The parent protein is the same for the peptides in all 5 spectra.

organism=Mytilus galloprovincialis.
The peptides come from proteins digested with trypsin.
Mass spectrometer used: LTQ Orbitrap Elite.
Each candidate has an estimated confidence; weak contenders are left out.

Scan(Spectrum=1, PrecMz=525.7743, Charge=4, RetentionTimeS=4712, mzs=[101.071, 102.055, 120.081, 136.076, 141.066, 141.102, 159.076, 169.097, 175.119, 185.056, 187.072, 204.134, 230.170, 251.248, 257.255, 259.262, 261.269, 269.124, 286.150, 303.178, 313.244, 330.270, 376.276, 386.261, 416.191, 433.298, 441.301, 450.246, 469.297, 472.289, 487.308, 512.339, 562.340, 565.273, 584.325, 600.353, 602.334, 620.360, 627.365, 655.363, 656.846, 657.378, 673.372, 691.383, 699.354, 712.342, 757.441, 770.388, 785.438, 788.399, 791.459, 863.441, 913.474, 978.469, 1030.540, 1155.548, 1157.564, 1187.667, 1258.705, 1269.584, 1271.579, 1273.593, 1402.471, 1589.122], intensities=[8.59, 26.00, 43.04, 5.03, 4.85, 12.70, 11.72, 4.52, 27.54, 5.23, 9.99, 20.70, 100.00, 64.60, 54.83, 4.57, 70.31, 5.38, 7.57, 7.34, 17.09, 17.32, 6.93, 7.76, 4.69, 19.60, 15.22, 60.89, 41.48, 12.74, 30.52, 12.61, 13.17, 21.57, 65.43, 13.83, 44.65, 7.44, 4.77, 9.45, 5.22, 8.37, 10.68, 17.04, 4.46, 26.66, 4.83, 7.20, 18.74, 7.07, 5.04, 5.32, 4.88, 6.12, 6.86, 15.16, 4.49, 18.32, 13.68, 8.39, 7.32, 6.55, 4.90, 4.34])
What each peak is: tag ion = 230.170 | b3-H2O = 584.325 | y3 = 450.246 | b3 = 602.334 | Imm-F = 120.081 | b2-H2O = 469.297 | b2 = 487.308 | y1 = 175.119 | y5 = 712.342 | a1 = 102.055 | y4 = 565.273 | b4 = 673.372 | b4-H2O = 655.363 | Imm-Q = 101.071 | y2-NH3 = 286.150 | internal-K[+229.1629]FD = 620.360 | y2 = 303.178 | b5-H2O = 770.388 | b5 = 788.399 | y8^2+ = 656.846
Putative IDs:
  EK[+229.1629]DADNEK[+229.1629]FDFQR [very high]

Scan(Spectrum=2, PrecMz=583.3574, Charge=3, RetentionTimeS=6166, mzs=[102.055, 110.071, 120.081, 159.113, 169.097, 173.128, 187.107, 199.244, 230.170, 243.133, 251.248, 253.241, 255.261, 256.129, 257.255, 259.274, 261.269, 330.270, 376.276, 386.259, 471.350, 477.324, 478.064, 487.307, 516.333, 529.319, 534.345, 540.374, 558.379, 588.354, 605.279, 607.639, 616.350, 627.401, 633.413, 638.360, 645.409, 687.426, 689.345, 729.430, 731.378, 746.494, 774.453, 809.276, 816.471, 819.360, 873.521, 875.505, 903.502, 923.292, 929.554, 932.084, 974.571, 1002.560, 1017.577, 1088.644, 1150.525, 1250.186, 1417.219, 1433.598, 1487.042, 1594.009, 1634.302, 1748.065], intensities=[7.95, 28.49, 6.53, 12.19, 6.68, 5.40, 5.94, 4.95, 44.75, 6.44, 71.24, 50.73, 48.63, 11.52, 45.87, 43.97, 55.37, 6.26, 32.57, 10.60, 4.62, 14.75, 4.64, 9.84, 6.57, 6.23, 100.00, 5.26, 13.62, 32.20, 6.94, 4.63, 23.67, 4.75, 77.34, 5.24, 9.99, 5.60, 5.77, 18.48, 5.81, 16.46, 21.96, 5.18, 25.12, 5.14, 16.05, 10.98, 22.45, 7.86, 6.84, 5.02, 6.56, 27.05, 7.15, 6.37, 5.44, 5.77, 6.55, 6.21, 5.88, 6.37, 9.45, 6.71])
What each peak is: y3 = 534.345 | y4 = 633.413 | tag ion = 230.170 | y1 = 376.276 | b7 = 1002.560 | internal-K[+229.1629]EE = 616.350 | internal-IK[+229.1629]EE = 729.430 | y5 = 746.494 | b6 = 873.521 | y2 = 477.324 | internal-SIK[+229.1629] = 558.379 | a2 = 159.113 | b3-H2O = 256.129 | internal-SSIK[+229.1629] = 645.409 | Imm-E = 102.055 | precursor = 1748.065 | b2-H2O = 169.097 | y3-H2O = 516.333 | a7 = 974.571 | b2 = 187.107 | internal-SIK[+229.1629]E = 687.426 | internal-SIK[+229.1629]-H2O = 540.374
Putative IDs:
  VSSIK[+229.1629]EELVGTK[+229.1629] [very high]

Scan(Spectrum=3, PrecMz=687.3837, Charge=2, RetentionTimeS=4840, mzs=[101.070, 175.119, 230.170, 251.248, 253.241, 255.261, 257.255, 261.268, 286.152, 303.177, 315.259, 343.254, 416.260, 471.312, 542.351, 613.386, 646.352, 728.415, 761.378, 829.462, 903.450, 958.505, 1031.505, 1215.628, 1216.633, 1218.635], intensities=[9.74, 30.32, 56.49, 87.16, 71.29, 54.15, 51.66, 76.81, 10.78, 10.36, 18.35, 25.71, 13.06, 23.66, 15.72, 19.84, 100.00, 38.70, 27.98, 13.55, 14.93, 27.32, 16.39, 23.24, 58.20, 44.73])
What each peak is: y5 = 646.352 | tag ion = 230.170 | b5 = 728.415 | y1 = 175.119 | y6 = 761.378 | b7 = 958.505 | b1 = 343.254 | b2 = 471.312 | b4 = 613.386 | a1 = 315.259 | y9 = 1031.505 | b3 = 542.351 | y8 = 903.450 | b6 = 829.462 | y3 = 416.260 | y2-NH3 = 286.152 | y2 = 303.177 | Imm-Q = 101.070
Putative IDs:
  [+229.1629]-LQAAN[+0.9840]TELQR [very high]

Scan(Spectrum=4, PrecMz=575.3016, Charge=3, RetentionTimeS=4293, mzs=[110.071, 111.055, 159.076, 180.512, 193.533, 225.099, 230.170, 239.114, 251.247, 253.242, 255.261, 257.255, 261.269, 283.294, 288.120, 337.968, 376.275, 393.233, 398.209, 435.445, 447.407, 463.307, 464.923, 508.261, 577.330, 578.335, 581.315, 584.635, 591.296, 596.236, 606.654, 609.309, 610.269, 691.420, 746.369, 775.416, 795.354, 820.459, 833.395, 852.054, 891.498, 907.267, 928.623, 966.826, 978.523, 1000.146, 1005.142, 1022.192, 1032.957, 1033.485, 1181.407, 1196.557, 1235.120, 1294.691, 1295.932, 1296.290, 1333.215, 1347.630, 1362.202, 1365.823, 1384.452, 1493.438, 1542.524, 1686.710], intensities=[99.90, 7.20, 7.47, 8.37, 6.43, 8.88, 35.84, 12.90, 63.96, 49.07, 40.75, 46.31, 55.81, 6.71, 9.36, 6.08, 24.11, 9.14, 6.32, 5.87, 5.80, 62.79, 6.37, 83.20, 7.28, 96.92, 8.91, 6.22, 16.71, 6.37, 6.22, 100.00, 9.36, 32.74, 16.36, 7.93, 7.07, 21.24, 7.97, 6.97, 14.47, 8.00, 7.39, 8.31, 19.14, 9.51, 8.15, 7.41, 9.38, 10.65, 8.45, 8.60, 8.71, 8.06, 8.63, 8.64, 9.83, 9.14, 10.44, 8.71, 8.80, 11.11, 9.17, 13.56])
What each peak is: b3 = 609.309 | Imm-H = 110.071 | y3 = 578.335 | b2 = 508.261 | y2 = 463.307 | tag ion = 230.170 | y4 = 691.420 | y1 = 376.275 | y5 = 820.459 | y7 = 978.523 | b3-H2O = 591.296 | b4 = 746.369 | y6 = 891.498 | internal-TH = 239.114 | b7 = 1033.485 | internal-SAE = 288.120 | b1 = 393.233 | a3 = 581.315 | internal-HS = 225.099 | b5 = 833.395 | internal-SA = 159.076
Putative IDs:
  [+229.1629]-YDTHSAELN[+0.9840]SK[+229.1629] [very high]

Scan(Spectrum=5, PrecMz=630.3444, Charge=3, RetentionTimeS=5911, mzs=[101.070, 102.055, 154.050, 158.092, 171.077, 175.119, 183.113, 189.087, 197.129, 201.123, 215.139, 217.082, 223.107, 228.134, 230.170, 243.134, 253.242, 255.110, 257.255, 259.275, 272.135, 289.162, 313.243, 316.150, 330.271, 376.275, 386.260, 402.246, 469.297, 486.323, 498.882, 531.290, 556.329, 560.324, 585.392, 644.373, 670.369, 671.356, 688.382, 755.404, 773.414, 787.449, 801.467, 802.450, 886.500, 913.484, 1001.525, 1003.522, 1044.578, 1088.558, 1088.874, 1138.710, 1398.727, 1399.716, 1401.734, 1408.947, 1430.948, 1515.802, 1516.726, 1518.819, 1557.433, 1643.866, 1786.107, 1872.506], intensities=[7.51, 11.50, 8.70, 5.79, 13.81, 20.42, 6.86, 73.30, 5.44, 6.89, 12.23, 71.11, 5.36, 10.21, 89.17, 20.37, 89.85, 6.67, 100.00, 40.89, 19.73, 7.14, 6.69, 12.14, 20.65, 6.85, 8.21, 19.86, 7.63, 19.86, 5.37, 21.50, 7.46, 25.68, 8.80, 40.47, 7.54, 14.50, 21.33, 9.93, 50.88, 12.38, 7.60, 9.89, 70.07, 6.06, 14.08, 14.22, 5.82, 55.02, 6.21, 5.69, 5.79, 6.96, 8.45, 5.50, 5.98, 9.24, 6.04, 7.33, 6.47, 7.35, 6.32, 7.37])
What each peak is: tag ion = 230.170 | a2 = 189.087 | b2 = 217.082 | y7 = 886.500 | y9 = 1088.558 | y6 = 773.414 | y5 = 644.373 | internal-K[+229.1629]SD = 560.324 | y4 = 531.290 | internal-QK[+229.1629]SD = 688.382 | y1 = 175.119 | internal-LE = 243.134 | y3 = 402.246 | internal-QK[+229.1629] = 486.323 | y2-NH3 = 272.135 | b10-NH3^2+ = 671.356 | b7 = 1003.522 | y8 = 1001.525 | internal-LE-CO = 215.139 | b3 = 316.150 | Imm-E = 102.055 | internal-VQ = 228.134 | y6-H2O = 755.404 | internal-VQK[+229.1629] = 585.392 | b5 = 801.467 | Imm-Q = 101.070 | y2 = 289.162 | y1-NH3 = 158.092
Putative IDs:
  SEVQK[+229.1629]SDLELEINR [very high]

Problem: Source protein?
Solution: Rootletin (MGAL_10B030738, A0A8B6DTX0).